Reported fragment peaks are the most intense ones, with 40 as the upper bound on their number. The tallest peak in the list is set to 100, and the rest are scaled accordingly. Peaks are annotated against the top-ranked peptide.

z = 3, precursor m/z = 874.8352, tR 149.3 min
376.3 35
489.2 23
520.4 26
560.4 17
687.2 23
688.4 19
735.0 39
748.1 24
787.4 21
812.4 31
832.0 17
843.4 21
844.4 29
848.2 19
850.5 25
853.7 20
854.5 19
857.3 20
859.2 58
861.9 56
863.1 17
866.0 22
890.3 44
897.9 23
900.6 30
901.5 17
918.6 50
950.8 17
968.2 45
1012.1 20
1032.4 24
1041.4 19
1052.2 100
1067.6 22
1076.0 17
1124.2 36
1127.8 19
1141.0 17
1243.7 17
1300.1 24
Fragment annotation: 376.3 -> y_1 | 489.2 -> y_2 | 560.4 -> y_3 | 787.4 -> y_5 | 900.6 -> y_6 | 1243.7 -> y_9 | 897.9 -> y_14++ | 1141.0 -> y_19++ | 1127.8 -> b_9 | 812.4 -> b_13++ | 861.9 -> b_14++ | 918.6 -> b_15++ | 968.2 -> b_16++ | 1032.4 -> b_17++ | 1067.6 -> b_18++ | 1124.2 -> b_19++ | 748.1 -> b_12++ or y_11++ | 901.5 -> y_6 M+1
Match: [TMT6plex]-IVITGDADIDHDQ[Deamidated]VLVQAIK[TMT6plex] [more likely than not, 75%]
Precursor neutral mass: 2621.484 Da

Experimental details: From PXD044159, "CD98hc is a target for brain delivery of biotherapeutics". The sample was prepared from Homo sapiens. Enzyme: trypsin. Fragmentation was carried out by CID, with Orbitrap Fusion as the instrument. Fragment masses are of low resolution, good to about 0.5 m/z.